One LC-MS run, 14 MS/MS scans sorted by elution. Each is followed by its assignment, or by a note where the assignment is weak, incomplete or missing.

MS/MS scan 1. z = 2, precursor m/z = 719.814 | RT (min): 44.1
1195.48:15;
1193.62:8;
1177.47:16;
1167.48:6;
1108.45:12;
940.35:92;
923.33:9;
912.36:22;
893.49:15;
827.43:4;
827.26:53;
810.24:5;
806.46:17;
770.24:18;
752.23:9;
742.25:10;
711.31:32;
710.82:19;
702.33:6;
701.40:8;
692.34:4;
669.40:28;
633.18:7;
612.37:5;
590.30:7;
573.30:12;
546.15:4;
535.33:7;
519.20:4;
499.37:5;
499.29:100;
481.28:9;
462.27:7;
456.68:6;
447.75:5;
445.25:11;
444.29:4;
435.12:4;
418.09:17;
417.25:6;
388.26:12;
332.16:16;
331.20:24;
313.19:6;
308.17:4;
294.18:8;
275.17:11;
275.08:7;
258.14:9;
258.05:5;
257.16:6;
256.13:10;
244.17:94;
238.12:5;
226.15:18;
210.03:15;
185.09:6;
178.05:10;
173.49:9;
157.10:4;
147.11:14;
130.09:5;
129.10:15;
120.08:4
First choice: unknown

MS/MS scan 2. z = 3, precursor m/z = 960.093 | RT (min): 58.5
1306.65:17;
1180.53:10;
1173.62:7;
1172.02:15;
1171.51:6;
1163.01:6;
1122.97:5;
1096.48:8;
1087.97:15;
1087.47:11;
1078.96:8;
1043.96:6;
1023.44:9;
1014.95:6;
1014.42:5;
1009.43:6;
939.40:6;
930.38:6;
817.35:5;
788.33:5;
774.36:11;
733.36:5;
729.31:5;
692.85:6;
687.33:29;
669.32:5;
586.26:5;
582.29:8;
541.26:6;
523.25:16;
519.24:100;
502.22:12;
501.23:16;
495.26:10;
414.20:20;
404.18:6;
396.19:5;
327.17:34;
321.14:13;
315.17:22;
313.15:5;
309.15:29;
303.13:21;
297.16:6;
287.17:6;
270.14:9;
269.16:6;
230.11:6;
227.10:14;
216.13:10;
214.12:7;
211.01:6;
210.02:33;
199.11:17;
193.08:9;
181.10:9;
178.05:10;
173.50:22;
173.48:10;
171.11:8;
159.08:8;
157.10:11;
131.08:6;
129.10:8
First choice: GVGTPEPTNSAEEPEHAAN(deam)GSASPAPTQSS
Match probability: 0.60
Next best: GVGTPEPTN(deam)SAEEPEHAANGSASPAPTQSS (confidence 0.25)
The fragments leave the site open.
Fragment assignments for the leading candidate: y2 (193.08), y3 (321.14), y5 (519.24), y7 (687.33), y8 (774.36), b2 (157.10), b3 (214.12), b4 (315.17), b6 (541.26), b23^2 (1096.48), b25^2 (1180.53), y3-18 (303.13), y4-18 (404.18), y5-18 (501.23), y7-18 (669.32), b4-18 (297.16), b6-18 (523.25), b22-18^2 (1043.96), b23-17^2 (1087.97), b25-18^2 (1171.51), b25-17^2 (1172.02), a2 (129.10), a4 (287.17), internal-GT-28 (131.08), internal-GT (159.08), internal-TP-28 (171.11), internal-TP-18 (181.10), internal-TP (199.11), internal-PE (227.10), internal-TQ (230.11), internal-APT (270.14), internal-PTQ-18 (309.15), internal-PTN (313.15), internal-PTQ (327.17), internal-PTQS (414.20), internal-PAPTQ (495.26), internal-PAPTQS (582.29)

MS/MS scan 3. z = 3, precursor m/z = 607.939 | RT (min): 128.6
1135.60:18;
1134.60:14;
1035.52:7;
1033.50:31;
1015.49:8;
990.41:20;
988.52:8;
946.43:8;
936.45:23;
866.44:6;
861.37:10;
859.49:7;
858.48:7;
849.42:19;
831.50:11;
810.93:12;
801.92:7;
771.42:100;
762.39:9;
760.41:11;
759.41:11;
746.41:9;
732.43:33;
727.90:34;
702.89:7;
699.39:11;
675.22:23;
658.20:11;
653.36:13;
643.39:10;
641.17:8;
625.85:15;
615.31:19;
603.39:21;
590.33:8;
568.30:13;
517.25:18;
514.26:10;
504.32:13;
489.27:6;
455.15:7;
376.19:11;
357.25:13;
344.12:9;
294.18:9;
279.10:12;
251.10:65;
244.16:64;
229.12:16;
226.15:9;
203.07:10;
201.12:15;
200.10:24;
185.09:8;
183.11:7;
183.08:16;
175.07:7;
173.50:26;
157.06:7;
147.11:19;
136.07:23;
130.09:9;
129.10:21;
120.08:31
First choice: SDENNDLPSSFTGYFK selected as M+1
Match probability: 0.99
Fragment assignments: y1 (147.11), y2 (294.18), y4 (514.26), y5 (615.31), y6 (762.39), y7 (849.42), y8 (936.45), y9 (1033.50), y9^2 (517.25), b2 (203.07), b6 (675.22), y1-18 (129.10), y1-17 (130.09), y9-18 (1015.49), b6-17 (658.20), a2 (175.07), internal-NND (344.12), F immonium (120.08), Y immonium (136.07)

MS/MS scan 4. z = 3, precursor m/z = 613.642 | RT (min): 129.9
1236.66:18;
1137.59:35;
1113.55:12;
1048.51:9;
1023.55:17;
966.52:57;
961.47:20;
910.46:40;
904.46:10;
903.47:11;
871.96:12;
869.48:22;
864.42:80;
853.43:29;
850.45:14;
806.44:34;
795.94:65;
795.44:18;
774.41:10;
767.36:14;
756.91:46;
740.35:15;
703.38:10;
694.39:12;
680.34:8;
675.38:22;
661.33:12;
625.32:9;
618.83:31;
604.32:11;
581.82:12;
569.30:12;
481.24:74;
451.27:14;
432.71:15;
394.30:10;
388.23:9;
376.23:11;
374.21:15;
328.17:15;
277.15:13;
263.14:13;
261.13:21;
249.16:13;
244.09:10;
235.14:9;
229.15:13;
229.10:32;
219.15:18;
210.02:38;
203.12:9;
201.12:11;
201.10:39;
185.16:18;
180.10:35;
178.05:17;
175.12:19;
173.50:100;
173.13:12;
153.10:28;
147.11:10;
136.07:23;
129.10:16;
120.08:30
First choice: VIC(cam)FSIASPPSYENVR
Match probability: 0.90
Fragment assignments: y1 (175.12), y3 (388.23), y5 (680.34), y6 (767.36), y7 (864.42), y7^2 (432.71), y8 (961.47), y8^2 (481.24), y9 (1048.51), a2 (185.16), F immonium (120.08), Y immonium (136.07)

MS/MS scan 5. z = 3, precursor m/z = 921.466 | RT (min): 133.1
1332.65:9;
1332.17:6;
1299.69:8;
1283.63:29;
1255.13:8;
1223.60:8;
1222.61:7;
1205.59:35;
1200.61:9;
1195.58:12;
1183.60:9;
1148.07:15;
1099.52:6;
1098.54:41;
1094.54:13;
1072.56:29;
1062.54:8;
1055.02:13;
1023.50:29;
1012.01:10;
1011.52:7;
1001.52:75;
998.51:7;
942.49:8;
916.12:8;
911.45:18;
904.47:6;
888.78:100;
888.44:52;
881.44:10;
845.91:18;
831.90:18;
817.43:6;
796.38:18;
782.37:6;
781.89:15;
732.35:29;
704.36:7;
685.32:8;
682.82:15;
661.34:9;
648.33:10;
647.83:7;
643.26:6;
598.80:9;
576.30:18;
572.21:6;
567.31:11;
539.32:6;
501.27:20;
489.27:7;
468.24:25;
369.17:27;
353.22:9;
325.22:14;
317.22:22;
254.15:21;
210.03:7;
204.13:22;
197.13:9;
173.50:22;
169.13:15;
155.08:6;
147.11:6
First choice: VPGVDVSSSLGAGSVEVQAPSLQSGDIGK plus a sodium ion in place of a proton (+21.982 Da), site not determined
Match probability: 0.90
Fragment assignments: y1 (147.11), y2 (204.13), y3 (317.22), y5 (489.27), y6 (576.30), y7 (704.36), y9 (904.47), y10 (1001.52), y10^2 (501.27), y11 (1072.56), y12 (1200.61), y13 (1299.69), y19^2 (911.45), y21^2 (1011.52), y22^2 (1055.02), y23^2 (1098.54), y24^2 (1148.07), y25^2 (1205.59), y26^2 (1255.13), y27^2 (1283.63), y28^2 (1332.17), y28^3 (888.44), b2 (197.13), b3 (254.15), b4 (353.22), b5 (468.24), b6 (567.31), b11 (998.51), y12-17 (1183.60), b14-18 (1195.58), a2 (169.13), a4 (325.22), a6 (539.32), internal-PG (155.08), internal-PGVD (369.17), y28^3 iso1 (888.78)

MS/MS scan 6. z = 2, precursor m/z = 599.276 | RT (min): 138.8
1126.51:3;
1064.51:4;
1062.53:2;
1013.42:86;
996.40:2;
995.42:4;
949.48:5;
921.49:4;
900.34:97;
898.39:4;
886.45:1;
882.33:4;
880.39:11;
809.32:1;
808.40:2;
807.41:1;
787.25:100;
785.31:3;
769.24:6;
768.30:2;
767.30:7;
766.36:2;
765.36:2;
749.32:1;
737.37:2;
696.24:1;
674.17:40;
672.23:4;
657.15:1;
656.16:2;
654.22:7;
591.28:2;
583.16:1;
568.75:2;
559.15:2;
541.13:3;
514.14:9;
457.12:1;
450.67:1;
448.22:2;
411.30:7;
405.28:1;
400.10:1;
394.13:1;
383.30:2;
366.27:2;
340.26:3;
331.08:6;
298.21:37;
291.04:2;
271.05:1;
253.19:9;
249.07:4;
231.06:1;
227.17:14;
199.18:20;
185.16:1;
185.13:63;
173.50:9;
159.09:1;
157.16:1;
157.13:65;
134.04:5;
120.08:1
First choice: ALLLLC(cam)GGEDD with a sodium ion in place of a proton (+21.982 Da); the site is not settled
Match probability: 0.90
Fragment assignments: y1 (134.04), y2 (249.07), y3 (400.10), y4 (457.12), y5 (514.14), y6 (674.17), y7 (787.25), y8 (900.34), y9 (1013.42), y10 (1126.51), b2 (185.13), b3 (298.21), b4 (411.30), b9 (949.48), b10 (1064.51), y2-18 (231.06), y6-18 (656.16), y7-18 (769.24), y8-18 (882.33), y9-18 (995.42), a2 (157.13), a4 (383.30), a9 (921.49), internal-LL-28 (199.18), internal-LL (227.17), internal-LLL (340.26)

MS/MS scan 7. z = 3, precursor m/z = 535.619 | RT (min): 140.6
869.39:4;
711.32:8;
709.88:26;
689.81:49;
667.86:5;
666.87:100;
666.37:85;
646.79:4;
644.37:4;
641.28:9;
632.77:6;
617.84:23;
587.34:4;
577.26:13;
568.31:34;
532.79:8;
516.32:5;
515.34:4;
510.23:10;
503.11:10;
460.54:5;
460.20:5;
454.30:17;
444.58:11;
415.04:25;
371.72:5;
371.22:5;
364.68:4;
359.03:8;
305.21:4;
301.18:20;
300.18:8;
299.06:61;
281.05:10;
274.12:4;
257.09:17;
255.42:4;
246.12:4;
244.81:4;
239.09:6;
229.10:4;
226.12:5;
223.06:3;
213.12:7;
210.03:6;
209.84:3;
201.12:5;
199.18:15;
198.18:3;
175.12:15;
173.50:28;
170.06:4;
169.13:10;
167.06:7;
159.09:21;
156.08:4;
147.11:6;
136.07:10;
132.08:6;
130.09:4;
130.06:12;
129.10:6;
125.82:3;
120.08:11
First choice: no reliable match

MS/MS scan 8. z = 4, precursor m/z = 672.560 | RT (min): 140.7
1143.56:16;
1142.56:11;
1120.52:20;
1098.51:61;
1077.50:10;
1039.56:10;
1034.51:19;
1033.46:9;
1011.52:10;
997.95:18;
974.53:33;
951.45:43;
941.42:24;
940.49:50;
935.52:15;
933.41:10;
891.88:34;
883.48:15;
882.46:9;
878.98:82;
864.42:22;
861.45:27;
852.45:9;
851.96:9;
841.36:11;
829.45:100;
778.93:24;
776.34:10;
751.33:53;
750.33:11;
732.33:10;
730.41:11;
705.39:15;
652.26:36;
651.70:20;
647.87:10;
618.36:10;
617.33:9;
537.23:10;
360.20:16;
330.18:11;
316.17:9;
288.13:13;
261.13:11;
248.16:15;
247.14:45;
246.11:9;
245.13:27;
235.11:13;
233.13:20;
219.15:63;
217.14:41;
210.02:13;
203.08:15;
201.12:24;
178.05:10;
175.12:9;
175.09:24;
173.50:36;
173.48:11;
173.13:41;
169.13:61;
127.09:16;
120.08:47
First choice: LMAMSSAIVTMSHYEFHNIC(cam)DTK selected as M+1
Match probability: 0.99
Fragment assignments: y2 (248.16), y6 (750.33), y11^2 (732.33), y13^2 (841.36), y14^2 (891.88), y15^2 (941.42), y16^2 (997.95), y17^2 (1033.46), y19^2 (1120.52), b2 (245.13), b3 (316.17), a2 (217.14), F immonium (120.08)

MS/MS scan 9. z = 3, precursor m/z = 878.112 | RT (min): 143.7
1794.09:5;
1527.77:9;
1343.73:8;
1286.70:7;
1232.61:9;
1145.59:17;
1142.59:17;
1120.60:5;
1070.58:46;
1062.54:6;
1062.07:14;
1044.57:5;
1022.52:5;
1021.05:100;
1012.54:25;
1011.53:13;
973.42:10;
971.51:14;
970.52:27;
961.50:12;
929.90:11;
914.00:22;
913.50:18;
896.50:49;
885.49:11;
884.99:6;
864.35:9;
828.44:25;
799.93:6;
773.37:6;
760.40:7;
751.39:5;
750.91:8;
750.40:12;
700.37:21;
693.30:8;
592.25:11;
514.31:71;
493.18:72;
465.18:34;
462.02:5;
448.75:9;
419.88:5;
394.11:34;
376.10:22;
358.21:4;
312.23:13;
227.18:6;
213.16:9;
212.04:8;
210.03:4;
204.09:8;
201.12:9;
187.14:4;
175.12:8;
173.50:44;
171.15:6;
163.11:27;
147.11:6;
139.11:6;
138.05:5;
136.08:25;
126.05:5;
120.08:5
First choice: C(pyrocam)SYVVTNGLGVNVFKDPVADPNKR
Match probability: 0.70
Fragment assignments: y1 (175.12), y4 (514.31), y6 (700.37), y8 (896.50), y8^2 (448.75), y9 (1011.53), y11 (1286.70), y13^2 (750.40), y14^2 (799.93), y15^2 (828.44), y16^2 (884.99), y17^2 (913.50), y18^2 (970.52), y19^2 (1021.05), y20^2 (1070.58), b3 (394.11), b4 (493.18), b5 (592.25), b6 (693.30), b8 (864.35), y19-17^2 (1012.54), y20-17^2 (1062.07), b3-18 (376.10), a4 (465.18), internal-VT (201.12), F immonium (120.08), Y immonium (136.08), y16^2 iso1 (885.49), y17^2 iso1 (914.00)

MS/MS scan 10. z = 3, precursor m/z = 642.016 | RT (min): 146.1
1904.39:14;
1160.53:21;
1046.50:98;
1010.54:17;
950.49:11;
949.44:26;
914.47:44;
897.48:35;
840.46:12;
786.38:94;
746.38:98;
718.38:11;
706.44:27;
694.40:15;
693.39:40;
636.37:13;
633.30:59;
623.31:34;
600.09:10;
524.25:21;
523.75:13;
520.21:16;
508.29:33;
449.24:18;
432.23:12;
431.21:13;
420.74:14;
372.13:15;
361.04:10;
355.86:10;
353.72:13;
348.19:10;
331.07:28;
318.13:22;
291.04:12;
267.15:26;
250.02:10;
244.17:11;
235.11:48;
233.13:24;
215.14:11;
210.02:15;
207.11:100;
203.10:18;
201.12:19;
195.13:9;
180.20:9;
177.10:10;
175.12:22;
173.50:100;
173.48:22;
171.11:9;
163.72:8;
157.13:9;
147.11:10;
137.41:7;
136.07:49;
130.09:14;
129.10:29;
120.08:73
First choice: LN(-nh3)DGHLIPALGFGTYKPK
Match probability: 0.65
Fragment assignments: y1 (147.11), y2 (244.17), y5 (636.37), y6 (693.39), y7 (840.46), y7^2 (420.74), y8 (897.48), y8^2 (449.24), b5 (520.21), b6 (633.30), b7 (746.38), b9 (914.47), y1-18 (129.10), y1-17 (130.09), y13-17^2 (694.40), b10-17 (1010.54), F immonium (120.08), Y immonium (136.07)

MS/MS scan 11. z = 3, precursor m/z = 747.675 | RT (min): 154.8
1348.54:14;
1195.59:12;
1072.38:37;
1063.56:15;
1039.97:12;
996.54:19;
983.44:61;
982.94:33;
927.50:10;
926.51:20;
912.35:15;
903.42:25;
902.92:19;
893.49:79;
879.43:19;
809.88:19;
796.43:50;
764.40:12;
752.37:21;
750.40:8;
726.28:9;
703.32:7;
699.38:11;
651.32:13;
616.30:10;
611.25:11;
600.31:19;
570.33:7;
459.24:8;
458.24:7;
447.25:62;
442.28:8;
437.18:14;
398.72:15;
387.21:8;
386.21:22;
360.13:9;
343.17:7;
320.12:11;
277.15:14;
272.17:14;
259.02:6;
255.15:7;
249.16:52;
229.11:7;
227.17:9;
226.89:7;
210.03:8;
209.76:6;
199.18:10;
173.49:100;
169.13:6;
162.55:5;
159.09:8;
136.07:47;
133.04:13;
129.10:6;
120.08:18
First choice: YLC(cam)WDVLC(cam)TDPPVVDNPR with a sodium ion in place of a proton (+21.982 Da); the site is not settled
Match probability: 0.90
Fragment assignments: y2 (272.17), y3 (386.21), y5 (600.31), y6 (699.38), y7 (796.43), y7^2 (398.72), y8 (893.49), y8^2 (447.25), y13^2 (752.37), y14^2 (809.88), y15^2 (902.92), y16^2 (982.94), b2 (277.15), b3 (437.18), b10 (1348.54), y2-17 (255.15), a2 (249.16), C(cam) immonium (133.04), Y immonium (136.07), W immonium (159.09), y15^2 iso1 (903.42), y16^2 iso1 (983.44)

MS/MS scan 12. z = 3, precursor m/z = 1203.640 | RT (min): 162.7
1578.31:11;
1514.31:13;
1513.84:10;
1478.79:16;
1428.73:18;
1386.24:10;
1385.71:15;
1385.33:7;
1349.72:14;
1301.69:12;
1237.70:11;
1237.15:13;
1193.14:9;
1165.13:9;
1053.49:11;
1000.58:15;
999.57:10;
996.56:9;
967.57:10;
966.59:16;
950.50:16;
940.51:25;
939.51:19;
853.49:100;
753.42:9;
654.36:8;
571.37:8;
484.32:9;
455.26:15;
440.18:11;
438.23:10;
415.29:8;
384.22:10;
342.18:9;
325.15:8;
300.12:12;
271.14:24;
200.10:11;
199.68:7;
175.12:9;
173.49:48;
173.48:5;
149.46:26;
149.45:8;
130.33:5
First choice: AQAALQAVSAVQSGNLSLPGATANEGTLLPGQSPVLR plus a sodium ion in place of a proton (+21.982 Da), site not determined
Match probability: 0.40
Fragment assignments: y1 (175.12), y4 (484.32), y8 (853.49), y19^2 (950.50), y27^2 (1349.72), y29^2 (1428.73), b2 (200.10), b3 (271.14), b4 (342.18), b5 (455.26), b7 (654.36), b8 (753.42), b4-17 (325.15), b5-17 (438.23)

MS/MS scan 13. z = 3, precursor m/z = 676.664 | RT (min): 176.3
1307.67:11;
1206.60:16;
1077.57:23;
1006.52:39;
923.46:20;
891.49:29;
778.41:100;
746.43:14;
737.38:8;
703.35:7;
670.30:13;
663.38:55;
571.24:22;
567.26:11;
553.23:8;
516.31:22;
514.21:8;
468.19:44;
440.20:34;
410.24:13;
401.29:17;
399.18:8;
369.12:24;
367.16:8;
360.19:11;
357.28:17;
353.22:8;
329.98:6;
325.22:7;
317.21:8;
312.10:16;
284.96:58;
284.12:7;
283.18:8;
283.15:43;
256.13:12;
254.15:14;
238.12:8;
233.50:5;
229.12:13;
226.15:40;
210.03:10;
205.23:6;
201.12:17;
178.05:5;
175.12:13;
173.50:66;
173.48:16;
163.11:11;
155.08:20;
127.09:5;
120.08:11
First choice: C(pyrocam)APGVVGPTEADIDFDIIR
Match probability: 0.70
Fragment assignments: y1 (175.12), y3 (401.29), y4 (516.31), y5 (663.38), y6 (778.41), y7 (891.49), y8 (1006.52), y9 (1077.57), y10 (1206.60), y11 (1307.67), b3 (312.10), b4 (369.12), b5 (468.19), b6 (567.26), a5 (440.20), internal-PG-28 (127.09), internal-PG (155.08), internal-DI-28 (201.12), internal-DI (229.12), internal-GPT-18 (238.12), internal-PGV (254.15), internal-GPT (256.13), internal-PGVV (353.22), internal-PGVVG (410.24), internal-PTEAD (514.21), F immonium (120.08)

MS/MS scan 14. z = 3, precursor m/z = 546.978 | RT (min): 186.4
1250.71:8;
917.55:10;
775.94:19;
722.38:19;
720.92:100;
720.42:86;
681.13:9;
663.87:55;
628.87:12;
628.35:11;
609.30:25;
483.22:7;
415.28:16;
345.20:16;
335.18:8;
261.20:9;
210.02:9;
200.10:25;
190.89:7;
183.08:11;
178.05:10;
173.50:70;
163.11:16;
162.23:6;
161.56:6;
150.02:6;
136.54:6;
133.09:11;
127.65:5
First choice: unknown

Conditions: The specimen is from Mus musculus. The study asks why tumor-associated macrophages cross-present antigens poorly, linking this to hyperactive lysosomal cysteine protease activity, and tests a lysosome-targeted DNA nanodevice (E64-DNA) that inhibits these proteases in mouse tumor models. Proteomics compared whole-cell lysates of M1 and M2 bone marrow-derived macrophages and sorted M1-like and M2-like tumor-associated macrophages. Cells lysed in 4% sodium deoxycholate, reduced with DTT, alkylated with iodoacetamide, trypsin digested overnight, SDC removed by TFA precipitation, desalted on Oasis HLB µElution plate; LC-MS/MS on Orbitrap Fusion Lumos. The digest was prepared with trypsin. Instrument = Orbitrap Fusion Lumos; fragmentation = HCD.